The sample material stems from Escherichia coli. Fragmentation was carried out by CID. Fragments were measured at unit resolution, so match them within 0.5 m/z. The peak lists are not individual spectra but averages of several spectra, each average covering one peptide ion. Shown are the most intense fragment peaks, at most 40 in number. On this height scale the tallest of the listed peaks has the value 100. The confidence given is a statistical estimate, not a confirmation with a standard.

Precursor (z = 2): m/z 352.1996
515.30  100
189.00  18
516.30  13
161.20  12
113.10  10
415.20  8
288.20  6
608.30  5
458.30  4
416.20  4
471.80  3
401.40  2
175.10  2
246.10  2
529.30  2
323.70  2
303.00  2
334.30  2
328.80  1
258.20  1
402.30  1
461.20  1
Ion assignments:
mz,ion
175.10,y1
288.20,y2
401.40,y3
458.30,y4
515.30,y5
189.00,b2
246.10,b3
416.20,b5
529.30,b6
161.20,a2
516.30,y5 13C
Candidates, best first:
1. GMGGLIR [almost certain]
PTMs: none
Calculated monoisotopic mass: 702.3847 Da
Bond coverage: 5 of 6
Protein match: Phosphoenolpyruvate-dependent phosphotransferase system (ptsP, P37177)
Location: 739-745
Order not shown by the fragments: G1-M2